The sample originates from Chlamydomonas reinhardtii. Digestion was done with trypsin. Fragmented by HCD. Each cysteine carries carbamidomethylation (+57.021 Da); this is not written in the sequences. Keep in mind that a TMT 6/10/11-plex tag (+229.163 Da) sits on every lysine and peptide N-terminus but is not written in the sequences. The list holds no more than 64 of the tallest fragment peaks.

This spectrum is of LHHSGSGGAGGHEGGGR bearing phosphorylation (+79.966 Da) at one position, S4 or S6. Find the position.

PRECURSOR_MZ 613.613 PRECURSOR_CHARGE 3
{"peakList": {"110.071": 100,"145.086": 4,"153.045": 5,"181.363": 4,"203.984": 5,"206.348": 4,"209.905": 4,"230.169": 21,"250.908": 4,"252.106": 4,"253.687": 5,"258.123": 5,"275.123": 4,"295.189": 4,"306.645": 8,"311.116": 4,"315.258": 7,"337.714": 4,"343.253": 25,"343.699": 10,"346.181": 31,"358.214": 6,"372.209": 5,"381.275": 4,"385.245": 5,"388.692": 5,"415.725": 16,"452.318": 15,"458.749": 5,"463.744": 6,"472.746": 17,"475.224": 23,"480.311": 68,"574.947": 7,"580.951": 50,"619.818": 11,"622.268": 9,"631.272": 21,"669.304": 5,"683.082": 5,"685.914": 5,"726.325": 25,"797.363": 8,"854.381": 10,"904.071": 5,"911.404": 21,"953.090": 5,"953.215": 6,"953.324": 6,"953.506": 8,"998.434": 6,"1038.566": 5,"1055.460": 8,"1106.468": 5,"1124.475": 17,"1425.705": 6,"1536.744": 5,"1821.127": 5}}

Agreement with y12 at 998.434 and y13 at 1055.460 is found for S4 but not for S6. The modification is on S4: LHHS[Phospho]GSGGAGGHEGGGR.

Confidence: secure, 99%
Explained peaks: 110.071 is imm H | 145.086 is y3 2+ | 230.169 is intact tag | 252.106 is int GGH | 275.123 is int HH | 306.645 is y6 2+ | 315.258 is a1 | 343.253 is b1 | 343.699 is b4-H3PO4 2+ | 346.181 is y4 | 372.209 is b5-H3PO4 2+ | 415.725 is b6-H3PO4 2+ | 452.318 is a2 | 472.746 is b8-H3PO4 2+ | 475.224 is y5 | 480.311 is b2 | 580.951 is precursor-H3PO4 3+ | 631.272 is y15-H3PO4 2+ | 669.304 is y7 | 726.325 is y8 | 797.363 is y9 | 854.381 is y10 | 911.404 is y11 | 998.434 is y12 | 1055.460 is y13 | 1124.475 is y14-H3PO4